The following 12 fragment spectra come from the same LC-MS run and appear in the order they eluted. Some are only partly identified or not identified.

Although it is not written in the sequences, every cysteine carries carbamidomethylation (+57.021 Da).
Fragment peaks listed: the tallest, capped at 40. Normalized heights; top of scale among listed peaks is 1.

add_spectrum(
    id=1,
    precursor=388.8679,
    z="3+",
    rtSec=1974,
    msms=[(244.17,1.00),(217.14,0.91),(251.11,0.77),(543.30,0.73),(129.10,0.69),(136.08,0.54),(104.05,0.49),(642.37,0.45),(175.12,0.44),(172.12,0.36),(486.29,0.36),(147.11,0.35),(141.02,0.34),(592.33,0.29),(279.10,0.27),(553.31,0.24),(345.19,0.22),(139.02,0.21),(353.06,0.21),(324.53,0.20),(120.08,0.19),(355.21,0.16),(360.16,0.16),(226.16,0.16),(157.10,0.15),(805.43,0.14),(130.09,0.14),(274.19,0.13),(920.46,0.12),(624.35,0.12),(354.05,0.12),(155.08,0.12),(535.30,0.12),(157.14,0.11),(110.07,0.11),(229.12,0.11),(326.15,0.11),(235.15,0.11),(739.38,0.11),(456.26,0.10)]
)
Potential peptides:
1. MIDYVSTHAK	0.99
Labelled peaks:
104.05 → M immonium
110.07 → H immonium
129.10 → y1-H2O
130.09 → y1-NH3
136.08 → Y immonium
147.11 → y1
217.14 → a2
326.15 → internal STH
355.21 → y3
360.16 → b3
456.26 → y4
543.30 → y5
642.37 → y6
805.43 → y7
920.46 → y8

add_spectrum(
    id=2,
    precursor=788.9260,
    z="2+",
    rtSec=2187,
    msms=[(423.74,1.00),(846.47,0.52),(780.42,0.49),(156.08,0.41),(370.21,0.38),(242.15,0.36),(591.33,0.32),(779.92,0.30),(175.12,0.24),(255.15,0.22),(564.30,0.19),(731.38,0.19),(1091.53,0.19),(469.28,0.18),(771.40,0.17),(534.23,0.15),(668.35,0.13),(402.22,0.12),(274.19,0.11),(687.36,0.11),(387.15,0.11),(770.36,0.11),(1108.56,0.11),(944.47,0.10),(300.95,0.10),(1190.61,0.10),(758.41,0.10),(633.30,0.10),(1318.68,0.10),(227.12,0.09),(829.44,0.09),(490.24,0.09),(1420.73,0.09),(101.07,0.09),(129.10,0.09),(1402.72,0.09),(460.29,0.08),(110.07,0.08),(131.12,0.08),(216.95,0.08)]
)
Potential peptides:
1. LQQVFDAASATNRR	0.90
Labelled peaks:
101.07 → Q immonium
175.12 → y1
242.15 → b2
370.21 → b3
423.74 → y8 2+
469.28 → b4
490.24 → internal QVFD
668.35 → y12 2+
687.36 → y6-NH3
731.38 → b6
758.41 → y7-NH3
779.92 → precursor-H2O 2+
780.42 → precursor-NH3 2+
829.44 → y8-NH3
846.47 → y8
944.47 → y9-NH3
1091.53 → y10-NH3
1108.56 → y10
1190.61 → y11-NH3
1318.68 → y12-NH3
1402.72 → b13

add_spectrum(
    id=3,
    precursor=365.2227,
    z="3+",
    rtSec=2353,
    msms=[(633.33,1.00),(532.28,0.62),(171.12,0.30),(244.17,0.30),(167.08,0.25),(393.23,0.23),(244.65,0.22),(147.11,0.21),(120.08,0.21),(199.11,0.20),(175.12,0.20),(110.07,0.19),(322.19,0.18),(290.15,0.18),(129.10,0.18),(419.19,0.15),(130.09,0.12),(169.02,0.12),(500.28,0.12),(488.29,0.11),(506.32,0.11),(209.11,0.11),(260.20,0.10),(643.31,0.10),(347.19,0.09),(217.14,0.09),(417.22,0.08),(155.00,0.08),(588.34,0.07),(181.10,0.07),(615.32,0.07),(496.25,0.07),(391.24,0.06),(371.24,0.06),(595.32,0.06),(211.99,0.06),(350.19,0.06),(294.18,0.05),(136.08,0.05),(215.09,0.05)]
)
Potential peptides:
1. AHLALAQELK	0.99
Labelled peaks:
110.07 → H immonium
129.10 → y1-H2O
130.09 → y1-NH3
147.11 → y1
209.11 → b2
260.20 → y2
322.19 → b3
371.24 → y3-H2O
393.23 → b4
500.28 → y4-NH3
506.32 → b5
588.34 → y5

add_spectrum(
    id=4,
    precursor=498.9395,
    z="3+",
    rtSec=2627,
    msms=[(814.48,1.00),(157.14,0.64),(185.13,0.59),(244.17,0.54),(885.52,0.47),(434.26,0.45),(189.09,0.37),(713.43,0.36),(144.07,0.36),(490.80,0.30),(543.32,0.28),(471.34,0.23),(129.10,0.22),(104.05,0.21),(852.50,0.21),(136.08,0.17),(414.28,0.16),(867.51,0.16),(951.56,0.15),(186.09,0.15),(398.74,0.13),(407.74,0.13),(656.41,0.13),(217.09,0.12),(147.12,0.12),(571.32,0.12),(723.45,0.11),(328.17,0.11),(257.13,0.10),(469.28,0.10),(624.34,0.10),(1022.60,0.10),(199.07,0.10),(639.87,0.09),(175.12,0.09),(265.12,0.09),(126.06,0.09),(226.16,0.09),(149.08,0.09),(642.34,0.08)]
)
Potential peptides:
1. DTGGAAAVESLTFKK	0.90
Labelled peaks:
129.10 → y1-H2O
147.12 → y1
189.09 → a2
199.07 → b2-H2O
217.09 → b2
639.87 → y13 2+
723.45 → y6
852.50 → y7
951.56 → y8
1022.60 → y9
Probably co-isolated: IATGLEGLPK, charge 2, m/z 499.81; its peaks: b2 185.13, y2 244.17, y4 414.28, y5 543.32, y6 656.41, y7 713.43, y8 814.48, y9 885.52

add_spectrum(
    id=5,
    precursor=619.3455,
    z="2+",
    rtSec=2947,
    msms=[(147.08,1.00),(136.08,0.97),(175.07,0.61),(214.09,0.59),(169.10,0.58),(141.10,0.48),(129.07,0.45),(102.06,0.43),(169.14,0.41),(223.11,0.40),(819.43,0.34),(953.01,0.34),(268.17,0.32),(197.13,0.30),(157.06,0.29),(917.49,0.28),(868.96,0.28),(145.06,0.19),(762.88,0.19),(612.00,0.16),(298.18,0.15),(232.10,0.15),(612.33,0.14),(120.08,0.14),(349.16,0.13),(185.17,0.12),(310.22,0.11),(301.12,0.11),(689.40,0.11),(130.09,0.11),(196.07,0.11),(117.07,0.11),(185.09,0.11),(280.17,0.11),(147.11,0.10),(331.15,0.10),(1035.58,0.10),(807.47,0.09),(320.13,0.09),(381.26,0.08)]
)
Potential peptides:
1. TTDLYSPISIK	0.65
Labelled peaks:
130.09 → y1-NH3
136.08 → Y immonium
147.11 → y1
185.09 → b2-H2O
807.47 → y7
1035.58 → y9

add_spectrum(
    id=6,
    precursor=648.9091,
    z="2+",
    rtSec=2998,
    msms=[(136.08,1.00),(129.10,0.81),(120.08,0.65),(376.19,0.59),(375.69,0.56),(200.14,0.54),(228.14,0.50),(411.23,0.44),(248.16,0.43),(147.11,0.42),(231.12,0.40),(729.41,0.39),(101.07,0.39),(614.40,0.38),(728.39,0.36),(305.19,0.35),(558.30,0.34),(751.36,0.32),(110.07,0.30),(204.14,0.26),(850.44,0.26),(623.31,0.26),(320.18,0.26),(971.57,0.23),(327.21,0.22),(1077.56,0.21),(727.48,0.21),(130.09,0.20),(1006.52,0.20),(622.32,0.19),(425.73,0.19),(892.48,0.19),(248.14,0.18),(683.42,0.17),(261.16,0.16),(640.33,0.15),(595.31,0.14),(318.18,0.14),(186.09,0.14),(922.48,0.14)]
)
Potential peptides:
1. KNDLVLPLVTGK	0.90
Labelled peaks:
129.10 → y1-H2O
130.09 → y1-NH3
147.11 → y1
204.14 → y2
305.19 → y3
614.40 → y6
683.42 → b6
727.48 → y7

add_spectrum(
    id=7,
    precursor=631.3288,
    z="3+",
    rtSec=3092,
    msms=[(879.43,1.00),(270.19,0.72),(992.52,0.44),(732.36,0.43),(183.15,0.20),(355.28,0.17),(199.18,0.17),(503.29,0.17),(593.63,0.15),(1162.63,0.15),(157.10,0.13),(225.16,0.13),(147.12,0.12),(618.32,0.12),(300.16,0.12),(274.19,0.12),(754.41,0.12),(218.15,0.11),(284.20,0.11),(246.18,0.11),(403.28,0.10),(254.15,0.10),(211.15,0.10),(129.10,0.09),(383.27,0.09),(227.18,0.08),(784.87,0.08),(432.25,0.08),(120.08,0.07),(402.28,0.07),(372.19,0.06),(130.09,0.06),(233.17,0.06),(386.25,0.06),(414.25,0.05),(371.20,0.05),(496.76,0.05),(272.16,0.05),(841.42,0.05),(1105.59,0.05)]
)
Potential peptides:
1. IPIEGLLNYHDSYTEK	0.60
Labelled peaks:
130.09 → y1-NH3
147.12 → y1
183.15 → a2
211.15 → b2
784.87 → y13 2+
841.42 → y14 2+

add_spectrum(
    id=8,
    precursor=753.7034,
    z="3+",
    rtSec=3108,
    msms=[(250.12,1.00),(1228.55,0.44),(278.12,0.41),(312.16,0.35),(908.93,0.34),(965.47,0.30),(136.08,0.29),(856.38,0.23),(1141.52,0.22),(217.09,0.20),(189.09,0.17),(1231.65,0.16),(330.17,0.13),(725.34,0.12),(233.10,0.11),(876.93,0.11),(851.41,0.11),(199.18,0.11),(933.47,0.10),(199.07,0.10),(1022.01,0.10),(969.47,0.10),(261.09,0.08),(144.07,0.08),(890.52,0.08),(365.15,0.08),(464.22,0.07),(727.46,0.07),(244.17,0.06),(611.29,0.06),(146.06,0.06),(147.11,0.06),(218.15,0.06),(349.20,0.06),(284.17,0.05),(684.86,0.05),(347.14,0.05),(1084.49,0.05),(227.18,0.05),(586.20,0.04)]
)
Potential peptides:
1. DTLLDAM[+15.9949]DHPEDYPQLTIR	0.90
Labelled peaks:
136.08 → Y immonium
189.09 → a2
199.07 → b2-H2O
217.09 → b2
312.16 → b3-H2O
330.17 → b3
684.86 → y11 2+
727.46 → y6
851.41 → y14 2+
876.93 → y15-CH4SO 2+
890.52 → y7
908.93 → y15 2+
933.47 → y16-CH4SO 2+
965.47 → y16 2+
1022.01 → y17 2+
1231.65 → y10
Probably co-isolated: NYSGDIMNFDMAK, charge 2, m/z 753.33; its peaks: y1 147.11, y2 218.15, b2 278.12, y3 349.20, b3 365.15, y4 464.22, y5 611.29, y6 725.34, y7 856.38, y8 969.47, y9 1084.49, y10 1141.52, y11 1228.55

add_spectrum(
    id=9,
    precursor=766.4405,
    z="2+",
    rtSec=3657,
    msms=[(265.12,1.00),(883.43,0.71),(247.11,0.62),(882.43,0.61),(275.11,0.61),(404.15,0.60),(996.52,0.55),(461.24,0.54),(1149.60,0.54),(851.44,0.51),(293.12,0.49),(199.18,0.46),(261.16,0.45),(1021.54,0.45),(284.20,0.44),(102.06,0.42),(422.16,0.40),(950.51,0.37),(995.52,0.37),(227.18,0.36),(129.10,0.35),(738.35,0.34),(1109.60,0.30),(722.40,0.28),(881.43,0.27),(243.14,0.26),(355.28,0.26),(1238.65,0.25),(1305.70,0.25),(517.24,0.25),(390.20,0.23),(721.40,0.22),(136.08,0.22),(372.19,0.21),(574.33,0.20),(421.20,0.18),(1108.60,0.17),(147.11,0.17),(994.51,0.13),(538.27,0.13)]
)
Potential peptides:
1. LLGVQAVIAESFER	0.99
Labelled peaks:
102.06 → E immonium
199.18 → a2
227.18 → b2
284.20 → b3
538.27 → y4
738.35 → y6
851.44 → y7
950.51 → y8
1021.54 → y9
1149.60 → y10
1305.70 → y12

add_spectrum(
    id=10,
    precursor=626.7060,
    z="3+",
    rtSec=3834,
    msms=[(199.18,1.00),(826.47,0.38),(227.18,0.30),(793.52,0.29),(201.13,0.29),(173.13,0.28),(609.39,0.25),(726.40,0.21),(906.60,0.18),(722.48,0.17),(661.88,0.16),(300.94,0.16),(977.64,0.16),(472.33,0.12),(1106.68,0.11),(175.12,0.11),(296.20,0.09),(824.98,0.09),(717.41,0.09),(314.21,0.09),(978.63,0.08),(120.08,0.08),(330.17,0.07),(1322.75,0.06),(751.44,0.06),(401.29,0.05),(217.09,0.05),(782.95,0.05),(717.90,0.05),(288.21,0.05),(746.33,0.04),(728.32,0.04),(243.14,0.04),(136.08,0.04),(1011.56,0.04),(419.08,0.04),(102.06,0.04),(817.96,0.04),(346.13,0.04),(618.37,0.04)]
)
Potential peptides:
1. LISLESEEALALHALLR	0.99
Labelled peaks:
102.06 → E immonium
173.13 → internal IS-CO
175.12 → y1
199.18 → a2
201.13 → internal IS
217.09 → internal ES
227.18 → b2
243.14 → internal LE
288.21 → y2
296.20 → b3-H2O
314.21 → b3
330.17 → internal SLE
346.13 → internal ESE
401.29 → y3
472.33 → y4
609.39 → y5
618.37 → y11 2+
661.88 → y12 2+
717.41 → y13-H2O 2+
717.90 → y13-NH3 2+
722.48 → y6
726.40 → y13 2+
782.95 → y14 2+
793.52 → y7
817.96 → y15-NH3 2+
826.47 → y15 2+
906.60 → y8
977.64 → y9
1106.68 → y10
1322.75 → y12

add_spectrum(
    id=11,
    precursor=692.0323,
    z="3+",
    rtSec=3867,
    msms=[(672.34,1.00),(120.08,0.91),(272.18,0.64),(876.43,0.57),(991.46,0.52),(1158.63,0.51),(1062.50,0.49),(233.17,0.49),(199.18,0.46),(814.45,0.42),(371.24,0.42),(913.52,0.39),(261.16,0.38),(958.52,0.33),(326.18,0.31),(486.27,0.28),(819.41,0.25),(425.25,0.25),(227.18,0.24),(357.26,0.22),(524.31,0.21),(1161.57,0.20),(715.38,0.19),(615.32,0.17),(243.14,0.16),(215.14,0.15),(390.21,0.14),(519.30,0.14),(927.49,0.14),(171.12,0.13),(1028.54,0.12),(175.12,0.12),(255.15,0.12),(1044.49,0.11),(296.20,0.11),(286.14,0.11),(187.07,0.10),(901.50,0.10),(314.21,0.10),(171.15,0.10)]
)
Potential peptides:
1. FLEPIDVVVADGFGEDVPR	0.99
Labelled peaks:
120.08 → F immonium
171.12 → internal VA
175.12 → y1
187.07 → internal AD
215.14 → internal LE-CO
233.17 → a2
243.14 → internal LE
255.15 → y2-NH3
261.16 → b2
272.18 → y2
286.14 → internal VAD
326.18 → internal PID
371.24 → y3
390.21 → b3
425.25 → internal PIDV
486.27 → y4
524.31 → internal PIDVV
615.32 → y5
672.34 → y6
715.38 → b6
814.45 → b7
819.41 → y7
876.43 → y8
913.52 → b8
991.46 → y9
1044.49 → y10-H2O
1062.50 → y10
1161.57 → y11

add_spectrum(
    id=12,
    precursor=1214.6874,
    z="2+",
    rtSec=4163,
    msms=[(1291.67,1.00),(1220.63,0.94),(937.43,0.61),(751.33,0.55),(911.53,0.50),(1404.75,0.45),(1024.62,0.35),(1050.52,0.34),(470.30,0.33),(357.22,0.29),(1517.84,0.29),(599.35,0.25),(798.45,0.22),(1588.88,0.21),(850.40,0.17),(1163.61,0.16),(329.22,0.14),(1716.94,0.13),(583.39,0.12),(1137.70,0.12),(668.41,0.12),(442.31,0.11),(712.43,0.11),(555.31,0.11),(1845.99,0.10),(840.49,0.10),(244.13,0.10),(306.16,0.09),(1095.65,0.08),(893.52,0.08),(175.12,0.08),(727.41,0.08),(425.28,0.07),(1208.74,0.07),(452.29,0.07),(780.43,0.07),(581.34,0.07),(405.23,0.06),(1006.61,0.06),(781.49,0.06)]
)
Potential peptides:
1. ISGVLLEQALIAGLISVGCEVMR	0.99
Labelled peaks:
175.12 → y1
244.13 → internal SGV
306.16 → y2
329.22 → a4
357.22 → b4
405.23 → y3
442.31 → a5
452.29 → b5-H2O
470.30 → b5
583.39 → b6
712.43 → b7
751.33 → y6
840.49 → b8
850.40 → y7
893.52 → b9-H2O
911.53 → b9
937.43 → y8
1006.61 → b10-H2O
1024.62 → b10
1050.52 → y9
1137.70 → b11
1163.61 → y10
1208.74 → b12
1220.63 → y11
1291.67 → y12
1404.75 → y13
1517.84 → y14
1588.88 → y15
1716.94 → y16
1845.99 → y17

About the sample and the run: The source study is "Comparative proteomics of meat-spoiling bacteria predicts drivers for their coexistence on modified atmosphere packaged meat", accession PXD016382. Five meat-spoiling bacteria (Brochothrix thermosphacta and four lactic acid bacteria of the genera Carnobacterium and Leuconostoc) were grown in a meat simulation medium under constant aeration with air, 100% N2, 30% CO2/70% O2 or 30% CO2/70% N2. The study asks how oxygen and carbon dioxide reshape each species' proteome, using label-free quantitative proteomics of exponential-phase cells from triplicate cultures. Conditions of this sample: material: bacterial cells; medium: meat simulation medium; time: exponential growth phase. The digest was prepared with trypsin. Acquisition: HCD on Q Exactive HF-X.